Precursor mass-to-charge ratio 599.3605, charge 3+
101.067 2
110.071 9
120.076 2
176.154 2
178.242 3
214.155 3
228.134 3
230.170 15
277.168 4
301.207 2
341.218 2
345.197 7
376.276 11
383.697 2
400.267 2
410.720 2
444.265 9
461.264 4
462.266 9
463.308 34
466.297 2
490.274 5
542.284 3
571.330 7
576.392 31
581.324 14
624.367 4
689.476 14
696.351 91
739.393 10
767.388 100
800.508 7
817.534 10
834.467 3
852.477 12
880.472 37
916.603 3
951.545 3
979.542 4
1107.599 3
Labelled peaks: 376.276 -> y(1) +K[TMT6plex], 463.308 -> y(2) +S, 576.392 -> y(3) +I, 689.476 -> y(4) +I, 817.534 -> y(5) +Q, 916.603 -> y(6) +V, 345.197 -> b(1) +[TMT6plex]-D, 444.265 -> b(2) +V, 581.324 -> b(3) +H, 696.351 -> b(4) +D, 767.388 -> b(5) +A, 880.472 -> b(6) +L, 979.542 -> b(7) +V, 490.274 -> b(7)^2, 1107.599 -> b(8) +Q, 800.508 -> y(5)-NH3, 400.267 -> y(5)-H2O^2, 739.393 -> a(5), 852.477 -> a(6), 951.545 -> a(7), 228.134 -> internal-VQ, 341.218 -> internal-LVQ, 110.071 -> H immonium, 230.170 -> intact tag
Best match: [TMT6plex]-DVHDALVQIISK[TMT6plex] (near certain, 99%)
Molecular formula: C75[13C]8H140N18[15N]2O23 | Calculated monoisotopic mass: 1795.0609 Da | Explained intensity: 89% | Backbone bonds with an ion: 11 of 11 | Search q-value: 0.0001 | Neutral mass: 1795.060 Da | Stretches of unproven order: none

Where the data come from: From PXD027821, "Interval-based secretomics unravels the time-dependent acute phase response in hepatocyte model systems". The specimen is from Homo sapiens. The sample: material: secretome (cell culture supernatant). Digestion protease: trypsin. Instrument: Q Exactive.